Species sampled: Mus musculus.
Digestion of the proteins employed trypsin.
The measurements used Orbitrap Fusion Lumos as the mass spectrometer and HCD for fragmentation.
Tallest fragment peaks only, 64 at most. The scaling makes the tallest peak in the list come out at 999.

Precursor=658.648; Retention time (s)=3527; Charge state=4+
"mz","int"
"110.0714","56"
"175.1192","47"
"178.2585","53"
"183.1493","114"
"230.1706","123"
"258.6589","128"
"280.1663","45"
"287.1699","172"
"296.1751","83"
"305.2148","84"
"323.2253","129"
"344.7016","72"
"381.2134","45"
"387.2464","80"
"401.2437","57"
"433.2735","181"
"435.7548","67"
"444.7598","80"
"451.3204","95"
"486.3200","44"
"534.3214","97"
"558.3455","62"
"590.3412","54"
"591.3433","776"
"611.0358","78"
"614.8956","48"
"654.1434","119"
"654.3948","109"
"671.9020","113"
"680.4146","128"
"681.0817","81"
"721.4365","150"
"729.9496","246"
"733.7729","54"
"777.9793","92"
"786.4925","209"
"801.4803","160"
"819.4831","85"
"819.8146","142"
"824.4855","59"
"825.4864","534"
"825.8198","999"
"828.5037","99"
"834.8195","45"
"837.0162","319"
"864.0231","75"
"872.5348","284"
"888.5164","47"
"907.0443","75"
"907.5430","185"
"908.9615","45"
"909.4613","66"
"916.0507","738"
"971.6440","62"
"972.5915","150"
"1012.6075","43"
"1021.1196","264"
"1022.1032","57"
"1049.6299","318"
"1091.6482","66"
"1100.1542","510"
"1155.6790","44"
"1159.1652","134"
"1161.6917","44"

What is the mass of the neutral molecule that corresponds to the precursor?
2630.563 Da, obtained as 4 × (m/z − 1.00728).

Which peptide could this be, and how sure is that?
  [+304.2071]-QTGPISATLVMTRPIK[+304.2071]GPR (confident, 99%)

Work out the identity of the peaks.
* 175.1192 = y1
* 305.2148 = cleaved tag
* 433.2735 = b1
* 486.3200 = y6++
* 534.3214 = b2
* 558.3455 = y12+++
* 591.3433 = b3
* 611.0358 = y14+++
* 614.8956 = y8++
* 654.1434 = precursor-H2O++++
* 654.3948 = precursor-NH3++++
* 671.9020 = y9-NH3++
* 680.4146 = y9++
* 681.0817 = y16+++
* 721.4365 = y10-NH3++
* 729.9496 = y10++
* 733.7729 = y18+++
* 777.9793 = y11-NH3++
* 786.4925 = y11++
* 801.4803 = b5
* 828.5037 = y12-NH3++
* 837.0162 = y12++
* 864.0231 = y13-NH3++
* 872.5348 = y13++
* 888.5164 = b6
* 907.0443 = y14-H2O++
* 907.5430 = y14-NH3++
* 916.0507 = y14++
* 972.5915 = y15++
* 1012.6075 = y16-NH3++
* 1021.1196 = y16++
* 1049.6299 = y17++
* 1091.6482 = y18-NH3++
* 1100.1542 = y18++
* 1155.6790 = b9-H2O